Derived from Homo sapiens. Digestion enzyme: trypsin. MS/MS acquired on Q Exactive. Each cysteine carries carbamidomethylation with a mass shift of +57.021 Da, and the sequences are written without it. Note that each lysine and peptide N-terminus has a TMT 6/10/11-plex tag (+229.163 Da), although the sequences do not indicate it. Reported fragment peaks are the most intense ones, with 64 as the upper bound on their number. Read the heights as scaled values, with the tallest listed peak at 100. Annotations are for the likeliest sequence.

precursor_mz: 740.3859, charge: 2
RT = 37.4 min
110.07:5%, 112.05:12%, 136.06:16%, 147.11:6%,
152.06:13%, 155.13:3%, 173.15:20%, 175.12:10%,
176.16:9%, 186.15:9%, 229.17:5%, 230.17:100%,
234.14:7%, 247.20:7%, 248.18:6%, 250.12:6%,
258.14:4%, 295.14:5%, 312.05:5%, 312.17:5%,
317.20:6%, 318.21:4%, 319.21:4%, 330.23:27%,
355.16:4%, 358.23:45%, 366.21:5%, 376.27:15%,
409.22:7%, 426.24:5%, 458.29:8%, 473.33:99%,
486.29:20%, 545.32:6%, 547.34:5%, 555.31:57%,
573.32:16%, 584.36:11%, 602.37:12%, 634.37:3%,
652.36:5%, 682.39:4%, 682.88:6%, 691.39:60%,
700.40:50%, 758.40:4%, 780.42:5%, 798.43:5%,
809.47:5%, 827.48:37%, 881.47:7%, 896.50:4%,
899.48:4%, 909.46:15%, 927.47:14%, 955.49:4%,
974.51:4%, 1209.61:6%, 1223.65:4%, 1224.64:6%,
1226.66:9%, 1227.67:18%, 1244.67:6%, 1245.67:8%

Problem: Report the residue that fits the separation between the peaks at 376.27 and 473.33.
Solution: Measured gap 97.06 versus residue mass 97.05: a match to proline (P).

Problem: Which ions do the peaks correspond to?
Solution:
230.17: intact tag
330.23: a1
355.16: internal PQE
358.23: b1
376.27: y1
458.29: a2
473.33: y2
486.29: b2
555.31: b3-H3PO4
584.36: y3-H2O
602.37: y3
652.36: b4-H3PO4
691.39: parent-H3PO4++
780.42: b5-H3PO4
809.47: y5-H2O
827.48: y5
896.50: y6-H3PO4
909.46: b6-H3PO4

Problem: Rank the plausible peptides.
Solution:
- QQS[+79.9663]PQEPK: 99%

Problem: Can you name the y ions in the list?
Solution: y1, y2, y3 and y5.

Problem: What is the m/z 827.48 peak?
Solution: m/z 827.48: y5, the last 5 residues (PQEPK), charge 1+.

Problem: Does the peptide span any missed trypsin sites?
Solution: None were missed.

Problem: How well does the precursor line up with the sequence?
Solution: The calculated m/z is 740.3841, so the error is +2.5 ppm.